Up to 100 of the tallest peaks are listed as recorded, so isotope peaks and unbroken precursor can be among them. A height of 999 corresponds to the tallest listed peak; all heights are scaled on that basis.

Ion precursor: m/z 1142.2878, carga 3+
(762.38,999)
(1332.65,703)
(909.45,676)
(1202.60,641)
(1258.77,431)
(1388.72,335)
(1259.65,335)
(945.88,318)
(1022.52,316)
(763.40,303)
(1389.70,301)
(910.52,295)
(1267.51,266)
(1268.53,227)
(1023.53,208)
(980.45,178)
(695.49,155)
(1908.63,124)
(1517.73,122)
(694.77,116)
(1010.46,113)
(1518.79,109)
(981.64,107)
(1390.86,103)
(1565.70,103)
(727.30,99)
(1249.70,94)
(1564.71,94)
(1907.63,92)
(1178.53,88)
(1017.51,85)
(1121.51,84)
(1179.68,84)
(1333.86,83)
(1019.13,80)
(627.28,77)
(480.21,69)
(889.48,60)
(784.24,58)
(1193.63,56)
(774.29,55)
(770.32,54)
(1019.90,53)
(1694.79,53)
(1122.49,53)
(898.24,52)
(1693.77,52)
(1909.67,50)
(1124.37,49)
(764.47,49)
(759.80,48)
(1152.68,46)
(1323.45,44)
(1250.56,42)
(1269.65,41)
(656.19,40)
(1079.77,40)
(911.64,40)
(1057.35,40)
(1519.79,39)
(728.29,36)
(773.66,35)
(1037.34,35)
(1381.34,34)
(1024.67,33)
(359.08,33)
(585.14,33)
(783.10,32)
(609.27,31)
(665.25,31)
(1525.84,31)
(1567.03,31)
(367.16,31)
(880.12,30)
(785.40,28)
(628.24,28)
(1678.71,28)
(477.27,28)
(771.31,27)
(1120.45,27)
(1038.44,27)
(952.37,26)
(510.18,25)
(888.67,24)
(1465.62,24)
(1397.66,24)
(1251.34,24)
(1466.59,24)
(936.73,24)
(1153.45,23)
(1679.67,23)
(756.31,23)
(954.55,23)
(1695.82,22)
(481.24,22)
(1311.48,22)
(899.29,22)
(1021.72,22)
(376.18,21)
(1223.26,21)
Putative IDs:
* (+229.16)-EPEAAGPVGTEPTVETLEPLGVLFPSTTK(+229.16), 0.99
Modifications: a TMT 6/10/11-plex tag on the N-terminus and a TMT 6/10/11-plex tag on K29
Chemical formula: C149[13C]8H252N32[15N]2O50
Matched intensity: 74%
Backbone bonds with an ion: 20 of 28
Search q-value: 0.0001
From protein: DNA-directed RNA polymerase I subunit RPA34 (POLR1G, O15446)
Location: 223-251
Species: Homo sapiens
Measured neutral mass: 3423.842 Da
Fragment assignments: 762.38 y5 | 1332.65 b24²⁺ | 909.45 y6 | 1202.60 b22²⁺ | 1258.77 b23²⁺ | 1388.72 y11 | 945.88 b17-H2O²⁺ | 1022.52 y7 | 763.40 y5+i | 1389.70 y11+i | 910.52 y6+i | 1267.51 b11 | 1268.53 b11+i | 1023.53 y7+i | 980.45 b8 or y16²⁺ | 1517.73 y12 | 694.77 y11²⁺ | 1010.46 b18-H2O²⁺ or b18-NH3²⁺ | 1518.79 y12+i | 1565.70 b14+i | 727.30 b5 | 1249.70 b23-H2O²⁺ | 1564.71 b14 | 1178.53 y9 | 1121.51 y8 | 1019.13 b18²⁺ | 784.24 b6 | 1694.79 b15+i | 1122.49 y8+i | 1693.77 b15 | 1152.68 b21²⁺ | 656.19 b4 | 1079.77 y18²⁺ | 728.29 b5+i | 1037.34 b9 | 585.14 b3 | 665.25 y4 | 785.40 b6+i | 477.27 y2 | 1120.45 b10-H2O | 1038.44 b9+i | 1465.62 b13 | 1466.59 b13+i | 756.31 a6 | 954.55 b17²⁺ | 376.18 y1 | 1223.26 y21²⁺

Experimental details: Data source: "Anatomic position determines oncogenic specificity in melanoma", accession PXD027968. Source organism: Homo sapiens. Recorded for this sample: strain: WM3918; material: melanoma cells; genotype: CRKL overexpression; extract: anti-V5 immunoprecipitation; multiplexed groups: V5-tagged CRKL bait (6 replicates) and untagged CRKL control (5 replicates). The enzyme used for digestion was trypsin. Fragmentation was carried out by CID, with Orbitrap Fusion Lumos as the instrument. Expect fragment mass errors of up to 0.5 m/z.